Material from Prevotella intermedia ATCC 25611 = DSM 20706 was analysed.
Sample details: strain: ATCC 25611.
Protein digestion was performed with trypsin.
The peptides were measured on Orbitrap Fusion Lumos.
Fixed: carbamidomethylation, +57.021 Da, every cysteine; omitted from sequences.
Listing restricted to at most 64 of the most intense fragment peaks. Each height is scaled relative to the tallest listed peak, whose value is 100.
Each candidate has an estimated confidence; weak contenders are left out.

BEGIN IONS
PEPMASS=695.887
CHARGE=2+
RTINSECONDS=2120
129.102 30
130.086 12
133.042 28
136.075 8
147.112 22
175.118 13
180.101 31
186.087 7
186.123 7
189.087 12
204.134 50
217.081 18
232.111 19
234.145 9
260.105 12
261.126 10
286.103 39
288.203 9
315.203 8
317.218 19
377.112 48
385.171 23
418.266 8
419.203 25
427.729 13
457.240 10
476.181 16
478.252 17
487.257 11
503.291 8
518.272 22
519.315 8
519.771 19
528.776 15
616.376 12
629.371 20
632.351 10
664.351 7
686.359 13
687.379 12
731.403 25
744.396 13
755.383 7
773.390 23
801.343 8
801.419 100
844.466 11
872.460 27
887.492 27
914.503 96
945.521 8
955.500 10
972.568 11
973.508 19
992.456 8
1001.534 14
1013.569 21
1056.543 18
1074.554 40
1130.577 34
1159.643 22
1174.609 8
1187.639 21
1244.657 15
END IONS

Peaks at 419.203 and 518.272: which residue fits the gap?
That is a gap of 99.069, so it matches valine (V) (residue mass 99.068).

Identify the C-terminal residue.
Lysine, i.e. K.

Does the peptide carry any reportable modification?
The answer is no.

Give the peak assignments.
mz,ion
147.112,y1 +K
204.134,y2 +G
317.218,y3 +I
418.266,y4 +T
519.315,y5 +T
972.568,y10
419.203,b3 +RFD
518.272,b4 +V
686.359,b6 +PA
773.390,b7 +S
872.460,b8 +V
973.508,b9 +T
487.257,b9^2
1074.554,b10 +T
1187.639,b11 +I
1244.657,b12 +G
129.102,y1-18
130.086,y1-17
186.123,y2-18
755.383,b7-18
427.729,b8-18^2
955.500,b9-18
478.252,b9-18^2
1056.543,b10-18
528.776,b10-18^2
844.466,a8
1159.643,a11
687.379,parent-17^2

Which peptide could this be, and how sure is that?
RFDVPASVTTIGK, confident
Likely co-fragmented peptide: SECVIGDNNIIR (2+, m/z 695.34): y1 175.118, b2 217.081, y2 288.203, b3 377.112, b4 476.181, y5 629.371, y6 744.396, y7 801.419, y8 914.503, y9 1013.569